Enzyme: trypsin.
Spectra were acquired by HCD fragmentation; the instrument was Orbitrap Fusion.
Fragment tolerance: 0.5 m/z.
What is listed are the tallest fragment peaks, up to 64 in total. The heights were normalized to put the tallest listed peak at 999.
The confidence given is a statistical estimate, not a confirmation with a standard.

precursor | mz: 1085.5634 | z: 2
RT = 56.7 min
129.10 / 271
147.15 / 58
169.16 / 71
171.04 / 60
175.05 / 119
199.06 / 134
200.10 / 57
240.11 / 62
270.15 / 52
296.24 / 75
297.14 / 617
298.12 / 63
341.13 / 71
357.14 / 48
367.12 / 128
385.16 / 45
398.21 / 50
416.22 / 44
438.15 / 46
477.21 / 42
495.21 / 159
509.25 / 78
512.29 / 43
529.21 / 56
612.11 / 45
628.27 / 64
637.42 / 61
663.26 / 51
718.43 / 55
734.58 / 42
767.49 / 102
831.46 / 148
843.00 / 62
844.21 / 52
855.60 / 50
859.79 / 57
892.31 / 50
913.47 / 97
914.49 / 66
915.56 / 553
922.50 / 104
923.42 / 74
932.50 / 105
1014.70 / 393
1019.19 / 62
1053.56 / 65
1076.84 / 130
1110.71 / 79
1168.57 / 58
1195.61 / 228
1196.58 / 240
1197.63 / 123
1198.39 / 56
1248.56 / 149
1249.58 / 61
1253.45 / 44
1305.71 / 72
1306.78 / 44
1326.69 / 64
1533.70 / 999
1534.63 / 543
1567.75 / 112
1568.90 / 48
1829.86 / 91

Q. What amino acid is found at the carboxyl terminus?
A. Residue: arginine (R).

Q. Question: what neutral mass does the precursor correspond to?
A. M = (m/z − 1.00728) × 2 = 2169.112 Da.

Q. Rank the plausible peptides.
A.
* AAPTPAKPMGPNDYMVIGLAR	99%

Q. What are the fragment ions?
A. {"y1": 175.05, "y4": 416.22, "y5": 529.21, "y6": 628.27, "y8": 922.50, "y12": 1305.71, "y14": 1533.70, "y14^2": 767.49, "y15^2": 831.46, "y17": 1829.86, "y17^2": 915.56, "y19^2": 1014.70, "b3": 240.11, "b4": 341.13, "b5": 438.15, "b6": 509.25, "b7": 637.42, "y4-H2O": 398.21, "y5-NH3": 512.29, "y11 or b13": 1248.56, "parent-H2O^2": 1076.84, "y8 iso1": 923.42, "y12 iso1": 1306.78, "y14 iso1": 1534.63}

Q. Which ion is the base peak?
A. The peak at m/z 1533.70 comes from y14, that is, the last 14 residues (PMGPNDYMVIGLAR), charge 1+.

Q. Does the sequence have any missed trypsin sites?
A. The peptide contains none.

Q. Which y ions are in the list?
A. y1, y4, y5, y6, y8, y12, y14, y15, y17 and y19.

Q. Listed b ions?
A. b3, b4, b5, b6 and b7.